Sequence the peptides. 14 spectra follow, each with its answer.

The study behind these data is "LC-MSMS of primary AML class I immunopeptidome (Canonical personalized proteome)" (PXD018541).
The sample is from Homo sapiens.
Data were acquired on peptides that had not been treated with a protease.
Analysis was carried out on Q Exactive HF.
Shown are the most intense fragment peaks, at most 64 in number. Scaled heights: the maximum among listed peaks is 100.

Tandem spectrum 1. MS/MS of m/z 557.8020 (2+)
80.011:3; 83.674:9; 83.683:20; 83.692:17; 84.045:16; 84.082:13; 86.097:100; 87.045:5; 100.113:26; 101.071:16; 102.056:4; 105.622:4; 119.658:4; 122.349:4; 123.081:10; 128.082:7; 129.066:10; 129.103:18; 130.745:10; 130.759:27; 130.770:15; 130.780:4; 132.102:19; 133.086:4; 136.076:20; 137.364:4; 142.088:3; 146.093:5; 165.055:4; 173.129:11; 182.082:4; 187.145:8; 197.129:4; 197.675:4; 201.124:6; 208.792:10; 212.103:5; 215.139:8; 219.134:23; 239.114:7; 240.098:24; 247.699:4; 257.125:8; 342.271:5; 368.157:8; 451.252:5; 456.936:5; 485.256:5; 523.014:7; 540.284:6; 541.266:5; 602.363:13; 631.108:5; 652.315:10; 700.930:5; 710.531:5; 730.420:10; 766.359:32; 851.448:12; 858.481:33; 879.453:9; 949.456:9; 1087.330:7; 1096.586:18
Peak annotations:
- y1 +L, 132.10
- y2 +S, 219.13
- y5 +RNL, 602.36
- y6 +Q, 730.42
- y7 +Q, 858.48
- b2 +QQ, 257.13
- y2-H2O, 201.12
- y8-NH3^2, 485.26
- b2-H2O, 239.11
- b2-NH3, 240.10
- b3-NH3, 368.16
- b5-NH3, 652.32
- b6-NH3, 766.36
- a1, 101.07
- imm. Q-NH3, 84.05
- imm. L/I, 86.10
Top hit: QQQQRNLSL
Conf.: confident
Lower-ranked matches: none in contention
Modified residues: none
Share of listed intensity explained: 44%
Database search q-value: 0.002
Order not shown by the fragments: R5-L7

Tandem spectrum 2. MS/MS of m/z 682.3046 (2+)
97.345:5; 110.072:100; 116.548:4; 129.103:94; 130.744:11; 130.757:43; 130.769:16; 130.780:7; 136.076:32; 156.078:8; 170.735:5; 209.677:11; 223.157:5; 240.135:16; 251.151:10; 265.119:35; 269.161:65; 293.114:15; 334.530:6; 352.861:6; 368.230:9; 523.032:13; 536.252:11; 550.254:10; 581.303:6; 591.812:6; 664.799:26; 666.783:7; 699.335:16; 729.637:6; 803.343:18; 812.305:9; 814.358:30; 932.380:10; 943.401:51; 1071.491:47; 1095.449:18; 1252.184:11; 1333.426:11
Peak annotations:
- y2 +HL, 269.16
- y3 +V, 368.23
- y6 +SDE, 699.34
- y7 +D, 814.36
- y8 +E, 943.40
- y9 +K, 1071.49
- y9^2, 536.25
- b2 +YE, 293.11
- b4 +KE, 550.25
- b9, 1095.45
- y2-H2O, 251.15
- a2, 265.12
- imm. H, 110.07
- imm. Y, 136.08
Top hit: YEKEDSDEVHL
Conf.: confident
Lower-ranked matches: none in contention
Modified residues: none
Share of listed intensity explained: 55%
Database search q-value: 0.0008
Order not shown by the fragments: Y1-E2, S6-E8, H10-L11

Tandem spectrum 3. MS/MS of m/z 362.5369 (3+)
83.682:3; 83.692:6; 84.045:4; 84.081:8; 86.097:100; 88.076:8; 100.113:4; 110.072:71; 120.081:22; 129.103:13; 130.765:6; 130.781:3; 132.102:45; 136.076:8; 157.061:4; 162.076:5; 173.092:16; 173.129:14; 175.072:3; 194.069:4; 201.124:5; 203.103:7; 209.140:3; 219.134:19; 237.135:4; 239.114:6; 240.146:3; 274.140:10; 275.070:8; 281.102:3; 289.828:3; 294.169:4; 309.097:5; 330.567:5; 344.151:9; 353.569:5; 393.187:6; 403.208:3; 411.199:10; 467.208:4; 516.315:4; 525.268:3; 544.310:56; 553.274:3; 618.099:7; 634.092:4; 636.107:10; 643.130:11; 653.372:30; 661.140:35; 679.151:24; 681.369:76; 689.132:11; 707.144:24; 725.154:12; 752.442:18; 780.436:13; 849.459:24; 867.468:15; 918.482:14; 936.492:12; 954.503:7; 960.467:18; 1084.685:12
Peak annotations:
- y1 +L, 132.10
- y2 +S, 219.13
- b2 +HR, 294.17
- b4 +LH, 544.31
- b5 +H, 681.37
- b6 +V, 780.44
- b7 +S, 867.47
- b8 +S, 954.50
- y2-H2O, 201.12
- b7-H2O, 849.46
- b8-H2O, 936.49
- a4, 516.32
- a5, 653.37
- a6, 752.44
- int(SS-H2O), 157.06
- int(SS), 175.07
- int(HV-CO), 209.14
- int(HV), 237.14
- int(VSS), 274.14
- int(HVSS), 411.20
- imm. L/I, 86.10
- imm. H, 110.07
Top hit: HRLHHVSSL
Conf.: confident
Lower-ranked matches: none in contention
Modified residues: none
Share of listed intensity explained: 59%
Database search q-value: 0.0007
Order not shown by the fragments: H1-R2, L3-H4

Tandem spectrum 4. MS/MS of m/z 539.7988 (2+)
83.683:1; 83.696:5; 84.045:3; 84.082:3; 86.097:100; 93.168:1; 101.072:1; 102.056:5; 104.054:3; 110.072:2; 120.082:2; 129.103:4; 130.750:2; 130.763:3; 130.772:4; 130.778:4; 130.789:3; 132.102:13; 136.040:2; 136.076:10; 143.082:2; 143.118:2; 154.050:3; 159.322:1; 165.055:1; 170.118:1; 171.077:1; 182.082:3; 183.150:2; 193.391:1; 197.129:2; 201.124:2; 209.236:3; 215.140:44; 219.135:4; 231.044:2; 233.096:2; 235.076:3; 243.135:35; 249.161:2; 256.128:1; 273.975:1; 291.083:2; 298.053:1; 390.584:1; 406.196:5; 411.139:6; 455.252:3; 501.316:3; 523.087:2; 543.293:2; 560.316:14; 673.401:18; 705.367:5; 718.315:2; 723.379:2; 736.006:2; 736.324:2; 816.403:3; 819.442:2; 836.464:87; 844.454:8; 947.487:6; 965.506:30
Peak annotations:
- y1 +L, 132.10
- y2 +S, 219.14
- y5 +RQG, 560.32
- y6 +I, 673.40
- y7 +Y, 836.46
- y8 +E, 965.51
- b2 +IE, 243.14
- b3 +Y, 406.20
- b8, 947.49
- y2-H2O, 201.12
- y5-NH3, 543.29
- y7-NH3, 819.44
- a2, 215.14
- imm. E-H2O, 84.05
- imm. L/I, 86.10
- imm. Q, 101.07
- imm. E, 102.06
- imm. Y, 136.08
Top hit: IEYIRQGSL
Conf.: confident
Lower-ranked matches: none in contention
Modified residues: none
Share of listed intensity explained: 77%
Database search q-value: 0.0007
Order not shown by the fragments: R5-G7

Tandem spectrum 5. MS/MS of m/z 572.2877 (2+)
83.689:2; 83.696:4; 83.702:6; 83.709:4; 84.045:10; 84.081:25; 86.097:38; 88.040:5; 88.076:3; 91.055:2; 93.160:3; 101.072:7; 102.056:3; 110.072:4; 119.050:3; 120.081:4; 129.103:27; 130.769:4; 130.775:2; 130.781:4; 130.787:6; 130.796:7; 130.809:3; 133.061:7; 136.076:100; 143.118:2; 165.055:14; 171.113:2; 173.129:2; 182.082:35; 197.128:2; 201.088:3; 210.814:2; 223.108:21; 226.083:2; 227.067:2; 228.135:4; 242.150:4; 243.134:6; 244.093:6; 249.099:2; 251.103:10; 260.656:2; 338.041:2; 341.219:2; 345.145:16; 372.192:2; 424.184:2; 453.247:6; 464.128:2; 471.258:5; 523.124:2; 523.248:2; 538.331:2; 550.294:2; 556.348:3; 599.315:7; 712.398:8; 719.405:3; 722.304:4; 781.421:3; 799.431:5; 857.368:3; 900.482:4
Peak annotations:
- y1 +Y, 182.08
- y2 +Y, 345.15
- y7, 900.48
- b2 +DQ, 244.09
- b3 +K, 372.19
- b4 +V, 471.26
- b5 +Q, 599.32
- b6 +I, 712.40
- b7 +S, 799.43
- b2-H2O, 226.08
- b2-NH3, 227.07
- b4-H2O, 453.25
- b7-H2O, 781.42
- a1, 88.04
- int(SY-CO), 223.11
- int(VQ), 228.14
- int(QI), 242.15
- int(SY), 251.10
- int(VQI), 341.22
- imm. Q-NH3, 84.05
- imm. K-NH3, 84.08
- imm. L/I, 86.10
- imm. Q, 101.07
- imm. Y, 136.08
Top hit: DQKVQISYY
Conf.: confident
Lower-ranked matches: none in contention
Modified residues: none
Share of listed intensity explained: 67%
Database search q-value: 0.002
Order not shown by the fragments: D1-Q2

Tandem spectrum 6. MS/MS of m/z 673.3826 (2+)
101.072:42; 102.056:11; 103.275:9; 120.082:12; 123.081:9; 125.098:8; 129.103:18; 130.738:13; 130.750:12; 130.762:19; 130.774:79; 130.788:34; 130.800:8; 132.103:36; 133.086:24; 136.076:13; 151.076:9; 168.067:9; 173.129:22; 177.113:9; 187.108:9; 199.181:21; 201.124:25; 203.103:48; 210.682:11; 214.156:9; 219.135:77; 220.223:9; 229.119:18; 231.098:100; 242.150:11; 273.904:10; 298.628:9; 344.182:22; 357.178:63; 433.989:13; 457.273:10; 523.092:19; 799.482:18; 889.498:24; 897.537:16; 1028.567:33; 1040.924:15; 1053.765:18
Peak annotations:
- y1 +L, 132.10
- y2 +S, 219.14
- y8, 889.50
- b2 +TE, 231.10
- b3 +I, 344.18
- b4 +L, 457.27
- b7 +TKI, 799.48
- b9 +ND, 1028.57
- y2-H2O, 201.12
- a2, 203.10
- imm. E, 102.06
Top hit: TEILTKINDVSL
Conf.: confident
Lower-ranked matches: none in contention
Modified residues: none
Share of listed intensity explained: 40%
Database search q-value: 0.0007
Order not shown by the fragments: T1-E2, T5-I7, N8-D9

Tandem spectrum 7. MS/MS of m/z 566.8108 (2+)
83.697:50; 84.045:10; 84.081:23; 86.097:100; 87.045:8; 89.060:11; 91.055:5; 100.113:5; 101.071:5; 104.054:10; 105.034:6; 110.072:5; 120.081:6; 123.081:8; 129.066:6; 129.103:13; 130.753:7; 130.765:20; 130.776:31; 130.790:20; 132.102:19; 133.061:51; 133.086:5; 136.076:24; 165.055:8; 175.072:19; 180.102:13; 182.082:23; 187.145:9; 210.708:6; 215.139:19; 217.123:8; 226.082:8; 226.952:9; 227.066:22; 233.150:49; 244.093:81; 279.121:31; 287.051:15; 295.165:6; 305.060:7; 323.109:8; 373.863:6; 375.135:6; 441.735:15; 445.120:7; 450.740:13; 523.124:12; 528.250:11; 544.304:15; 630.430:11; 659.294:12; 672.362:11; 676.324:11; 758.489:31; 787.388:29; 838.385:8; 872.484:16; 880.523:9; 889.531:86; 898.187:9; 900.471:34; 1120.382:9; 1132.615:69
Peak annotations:
- y1 +L, 132.10
- y2 +T, 233.15
- y5 +RKL, 630.43
- y6 +Q, 758.49
- y7 +M, 889.53
- b2 +DQ, 244.09
- b3 +M, 375.14
- b5 +QR, 659.29
- b6 +K, 787.39
- b7 +L, 900.47
- b7^2, 450.74
- y2-H2O, 215.14
- b2-H2O, 226.08
- b2-NH3, 227.07
- b7-H2O^2, 441.74
- a7, 872.48
- p, 1132.62
- int(MQRK), 544.30
- imm. Q-NH3, 84.05
- imm. K-NH3, 84.08
- imm. L/I, 86.10
- imm. Q, 101.07
- imm. M, 104.05
Top hit: DQMQRKLTL
Conf.: confident
Lower-ranked matches: none in contention
Modified residues: none
Share of listed intensity explained: 56%
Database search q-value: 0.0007
Order not shown by the fragments: D1-Q2

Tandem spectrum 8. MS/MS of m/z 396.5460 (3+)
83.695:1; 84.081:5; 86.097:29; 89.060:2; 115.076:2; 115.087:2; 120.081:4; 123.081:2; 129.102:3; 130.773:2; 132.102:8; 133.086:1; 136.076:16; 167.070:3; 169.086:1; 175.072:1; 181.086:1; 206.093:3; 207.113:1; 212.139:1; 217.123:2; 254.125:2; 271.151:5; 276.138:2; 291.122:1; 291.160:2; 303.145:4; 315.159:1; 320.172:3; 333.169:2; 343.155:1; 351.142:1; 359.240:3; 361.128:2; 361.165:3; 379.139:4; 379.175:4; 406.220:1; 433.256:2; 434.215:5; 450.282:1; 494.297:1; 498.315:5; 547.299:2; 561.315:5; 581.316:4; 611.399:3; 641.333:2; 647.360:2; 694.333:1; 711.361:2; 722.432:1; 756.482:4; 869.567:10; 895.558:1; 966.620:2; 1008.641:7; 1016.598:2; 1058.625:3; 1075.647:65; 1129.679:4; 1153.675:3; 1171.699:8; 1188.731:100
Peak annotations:
- y1 +L, 132.10
- y4 +KSF, 494.30
- y5 +M[Oxidation], 641.33
- b2 +NR, 271.15
- b3 +Y, 434.22
- b4 +I, 547.30
- b5 +M[Oxidation], 694.33
- b2-NH3, 254.13
- a3, 406.22
- int(RYI), 433.26
- imm. K-NH3, 84.08
- imm. L/I, 86.10
- imm. F, 120.08
- imm. Y, 136.08
Top hit: NRYIM[Oxidation]KSFL
Conf.: confident
Lower-ranked matches: none in contention
Modified residues: oxidation on M5
Share of listed intensity explained: 22%
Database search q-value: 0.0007
Order not shown by the fragments: N1-R2, K6-F8

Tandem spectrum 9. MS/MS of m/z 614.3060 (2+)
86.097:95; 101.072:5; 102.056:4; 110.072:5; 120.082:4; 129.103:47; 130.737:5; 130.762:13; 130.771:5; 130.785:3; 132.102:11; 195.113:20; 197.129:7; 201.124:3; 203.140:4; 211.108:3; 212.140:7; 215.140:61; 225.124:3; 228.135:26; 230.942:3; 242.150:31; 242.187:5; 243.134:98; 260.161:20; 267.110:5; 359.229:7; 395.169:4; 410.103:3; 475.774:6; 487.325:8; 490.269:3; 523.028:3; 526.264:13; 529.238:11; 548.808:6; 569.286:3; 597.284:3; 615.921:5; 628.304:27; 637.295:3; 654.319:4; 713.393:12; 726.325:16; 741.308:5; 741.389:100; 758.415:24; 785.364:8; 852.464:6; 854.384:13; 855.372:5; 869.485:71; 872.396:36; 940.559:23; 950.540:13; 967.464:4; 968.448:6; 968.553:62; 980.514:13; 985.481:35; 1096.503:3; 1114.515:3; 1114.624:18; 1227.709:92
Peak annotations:
- y1 +L, 132.10
- y2 +Q, 260.16
- y4 +HE, 526.26
- y5 +Q, 654.32
- y6 +M, 785.36
- y7 +S, 872.40
- y8 +I, 985.48
- y9 +E, 1114.52
- b2 +IE, 243.13
- b8, 968.45
- b9 +Q, 1096.50
- y2-H2O, 242.15
- y5-NH3, 637.30
- y7-H2O, 854.38
- y7-NH3, 855.37
- y8-H2O, 967.46
- b2-H2O, 225.12
- a2, 215.14
- int(QHE), 395.17
- imm. L/I, 86.10
- imm. Q, 101.07
- imm. E, 102.06
- imm. H, 110.07
Top hit: IEISMQHEQL
Conf.: confident
Lower-ranked matches: none in contention
Modified residues: none
Share of listed intensity explained: 40%
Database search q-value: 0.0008
Order not shown by the fragments: H7-E8

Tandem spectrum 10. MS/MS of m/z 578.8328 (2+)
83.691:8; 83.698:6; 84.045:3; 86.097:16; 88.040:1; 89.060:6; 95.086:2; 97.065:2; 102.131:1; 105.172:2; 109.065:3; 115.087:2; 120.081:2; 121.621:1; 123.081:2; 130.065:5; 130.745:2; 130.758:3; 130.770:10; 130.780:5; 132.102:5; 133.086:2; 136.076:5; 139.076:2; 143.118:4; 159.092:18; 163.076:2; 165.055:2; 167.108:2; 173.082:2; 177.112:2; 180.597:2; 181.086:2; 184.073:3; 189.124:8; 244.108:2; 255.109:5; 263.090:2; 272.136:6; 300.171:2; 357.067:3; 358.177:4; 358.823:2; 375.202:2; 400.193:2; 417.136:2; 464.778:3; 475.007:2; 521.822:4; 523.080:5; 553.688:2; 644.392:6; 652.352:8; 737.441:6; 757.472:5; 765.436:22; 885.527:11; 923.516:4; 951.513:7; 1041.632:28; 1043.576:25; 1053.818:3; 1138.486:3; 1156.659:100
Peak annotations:
- y1 +L, 132.10
- y2 +G, 189.12
- y3 +W, 375.20
- y5 +RL, 644.39
- y6 +I, 757.47
- y7 +Q, 885.53
- y8 +R, 1041.63
- b2 +DR, 272.14
- b3 +Q, 400.19
- b2-NH3, 255.11
- b5-NH3, 652.35
- b6-NH3, 765.44
- b7-NH3, 951.51
- a1, 88.04
- p, 1156.66
- imm. Q-NH3, 84.05
- imm. L/I, 86.10
- imm. W, 159.09
Top hit: DRQIRLWGL
Conf.: confident
Lower-ranked matches: none in contention
Modified residues: none
Share of listed intensity explained: 61%
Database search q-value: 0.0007
Order not shown by the fragments: R5-L6

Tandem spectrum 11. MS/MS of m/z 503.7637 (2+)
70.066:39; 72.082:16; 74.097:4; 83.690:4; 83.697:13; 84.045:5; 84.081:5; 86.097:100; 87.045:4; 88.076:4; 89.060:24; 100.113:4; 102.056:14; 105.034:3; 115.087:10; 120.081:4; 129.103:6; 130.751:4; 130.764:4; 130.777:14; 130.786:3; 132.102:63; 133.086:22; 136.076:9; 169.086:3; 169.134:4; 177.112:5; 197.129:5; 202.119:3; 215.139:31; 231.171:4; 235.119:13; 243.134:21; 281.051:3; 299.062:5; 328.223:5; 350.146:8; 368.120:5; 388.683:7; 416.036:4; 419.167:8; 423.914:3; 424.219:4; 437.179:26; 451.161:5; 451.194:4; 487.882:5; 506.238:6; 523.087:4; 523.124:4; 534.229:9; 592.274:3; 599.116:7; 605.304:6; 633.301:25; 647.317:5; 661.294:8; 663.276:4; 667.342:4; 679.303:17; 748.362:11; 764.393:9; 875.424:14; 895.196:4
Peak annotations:
- y1 +L, 132.10
- y2 +V, 231.17
- y3 +P, 328.22
- y6 +HDS, 667.34
- y7 +P, 764.39
- b2 +LE, 243.13
- b5 +PHD, 592.27
- b6 +S, 679.30
- b7^2 +P, 388.68
- b8 +V, 875.42
- b6-H2O, 661.29
- a2, 215.14
- int(PV-CO), 169.13
- int(PV), 197.13
- int(PH), 235.12
- int(PHD), 350.15
- int(PHDS), 437.18
- int(PHDSP), 534.23
- int(PHDSPV), 633.30
- imm. P, 70.07
- imm. V, 72.08
- imm. E-H2O, 84.05
- imm. L/I, 86.10
- imm. E, 102.06
Top hit: LEPHDSPVL
Conf.: confident
Lower-ranked matches: none in contention
Modified residues: none
Share of listed intensity explained: 64%
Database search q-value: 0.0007
Order not shown by the fragments: L1-E2, H4-D5

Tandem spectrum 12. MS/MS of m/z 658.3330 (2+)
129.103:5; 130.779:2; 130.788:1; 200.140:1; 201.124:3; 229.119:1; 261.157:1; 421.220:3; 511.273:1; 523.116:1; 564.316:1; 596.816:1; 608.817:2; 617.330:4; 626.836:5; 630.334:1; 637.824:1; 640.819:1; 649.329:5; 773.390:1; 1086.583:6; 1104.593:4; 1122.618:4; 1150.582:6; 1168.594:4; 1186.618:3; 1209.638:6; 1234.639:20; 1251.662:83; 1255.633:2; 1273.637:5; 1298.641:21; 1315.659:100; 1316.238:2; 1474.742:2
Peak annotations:
- y4, 564.32
- y8, 1186.62
- b7^2, 511.27
- b8 +E, 1150.58
- y8-CH4SO, 1122.62
- y8-H2O, 1168.59
- b8-CH4SO, 1086.58
- a3, 421.22
- p-H2O^2, 649.33
- p, 1315.66
Top hit: ERYM[Oxidation]RRLEF
Conf.: probable
Lower-ranked matches: none in contention
Modified residues: oxidation on M4
Share of listed intensity explained: 43%
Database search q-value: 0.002
Order not shown by the fragments: R2-R5, R6-L7

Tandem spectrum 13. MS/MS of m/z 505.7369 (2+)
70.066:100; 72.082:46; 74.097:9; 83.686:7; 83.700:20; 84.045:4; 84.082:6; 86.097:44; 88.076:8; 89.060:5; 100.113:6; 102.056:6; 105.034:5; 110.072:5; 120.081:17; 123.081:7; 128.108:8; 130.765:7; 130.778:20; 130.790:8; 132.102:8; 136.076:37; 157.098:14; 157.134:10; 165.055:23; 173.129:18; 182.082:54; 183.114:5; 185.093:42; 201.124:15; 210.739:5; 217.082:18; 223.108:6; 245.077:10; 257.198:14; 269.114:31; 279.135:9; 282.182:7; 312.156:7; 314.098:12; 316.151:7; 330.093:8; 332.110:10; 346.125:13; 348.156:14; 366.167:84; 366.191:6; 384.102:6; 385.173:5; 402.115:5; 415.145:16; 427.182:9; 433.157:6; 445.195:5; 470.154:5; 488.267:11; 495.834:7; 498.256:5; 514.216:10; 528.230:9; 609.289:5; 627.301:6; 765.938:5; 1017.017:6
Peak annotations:
- y1 +Y, 182.08
- y2 +S, 269.11
- y3 +P, 366.17
- b2 +VT, 201.12
- b3 +D, 316.15
- b4 +E, 445.20
- y3-H2O, 348.16
- b2-H2O, 183.11
- b4-H2O, 427.18
- b5-H2O, 514.22
- b6-H2O, 627.30
- a2, 173.13
- int(PS-CO), 157.10
- int(PS), 185.09
- int(TD), 217.08
- int(DE), 245.08
- int(DES-H2O), 314.10
- int(DES), 332.11
- int(TDE), 346.13
- int(TDES), 433.16
- imm. P, 70.07
- imm. V, 72.08
- imm. E-H2O, 84.05
- imm. L/I, 86.10
- imm. E, 102.06
- imm. Y, 136.08
Top hit: VTDESIPSY
Conf.: confident
Lower-ranked matches: none in contention
Modified residues: none
Share of listed intensity explained: 66%
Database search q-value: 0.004
Order not shown by the fragments: V1-T2, S5-I6

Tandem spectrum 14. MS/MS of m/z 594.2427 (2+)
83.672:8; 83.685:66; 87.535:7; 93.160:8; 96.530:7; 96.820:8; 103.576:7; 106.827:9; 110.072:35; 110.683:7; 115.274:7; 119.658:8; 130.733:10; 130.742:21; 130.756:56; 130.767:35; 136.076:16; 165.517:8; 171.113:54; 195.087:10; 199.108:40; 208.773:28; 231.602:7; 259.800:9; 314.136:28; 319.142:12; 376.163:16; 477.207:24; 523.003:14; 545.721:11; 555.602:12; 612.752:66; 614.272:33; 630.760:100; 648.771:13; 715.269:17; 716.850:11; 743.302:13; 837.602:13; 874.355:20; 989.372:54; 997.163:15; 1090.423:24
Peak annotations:
- y2 +HY, 319.14
- y3 +G, 376.16
- y4 +T, 477.21
- y5 +H, 614.27
- y6 +E, 743.30
- y7 +M, 874.36
- y8 +D, 989.37
- y9 +T, 1090.42
- y9^2, 545.72
- b2 +PT, 199.11
- b3 +D, 314.14
- a2, 171.11
- imm. H, 110.07
- imm. Y, 136.08
Top hit: PTDMEHTGHY
Conf.: confident
Lower-ranked matches: none in contention
Modified residues: none
Share of listed intensity explained: 39%
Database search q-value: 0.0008
Order not shown by the fragments: H9-Y10